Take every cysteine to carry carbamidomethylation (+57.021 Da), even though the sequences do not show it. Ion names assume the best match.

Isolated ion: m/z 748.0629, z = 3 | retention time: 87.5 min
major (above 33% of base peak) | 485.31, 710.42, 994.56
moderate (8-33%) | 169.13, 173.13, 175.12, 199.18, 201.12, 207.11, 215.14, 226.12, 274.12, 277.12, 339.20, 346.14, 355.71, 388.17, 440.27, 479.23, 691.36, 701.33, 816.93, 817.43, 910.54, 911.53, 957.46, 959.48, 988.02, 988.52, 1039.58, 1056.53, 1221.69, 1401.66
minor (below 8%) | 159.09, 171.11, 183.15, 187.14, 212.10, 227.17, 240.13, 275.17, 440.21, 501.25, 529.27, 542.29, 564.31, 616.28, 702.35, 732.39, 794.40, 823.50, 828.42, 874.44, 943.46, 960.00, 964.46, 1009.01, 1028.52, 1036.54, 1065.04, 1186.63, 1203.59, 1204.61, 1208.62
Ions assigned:
m/z 275.17: y2
m/z 485.31: y4
m/z 710.42: y6
m/z 355.71: y6(2+)
m/z 823.50: y7
m/z 910.54: y8
m/z 1039.58: y9
m/z 1186.63: y10
m/z 874.44: y15(2+)
m/z 988.02: y18(2+)
m/z 1036.54: y19(2+)
m/z 691.36: y19(3+)
m/z 1065.04: y20(2+)
m/z 171.11: b2
m/z 828.42: b9
m/z 957.46: b10
m/z 1056.53: b11
m/z 1203.59: b12
m/z 1401.66: b14-H2O
m/z 173.13: int. SL-CO
m/z 201.12: int. SL
m/z 212.10: int. GPG
m/z 226.12: int. PQ
m/z 277.12: int. FE
m/z 339.20: int. LPQ
m/z 564.31: int. PQPLQ
m/z 988.52: y18(2+) M+1
Peptide: LGPGGLDPVEVFESLPQPLQK with a sodium ion in place of a proton (+21.982 Da) (unlocalised)
Est. probability: 90%
Other candidates: none close
Neutral mass: 2241.167 Da

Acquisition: Sampled organism(s): Nasonia vitripennis. The proteins underwent trypsin digestion. Instrument: Q Exactive HF.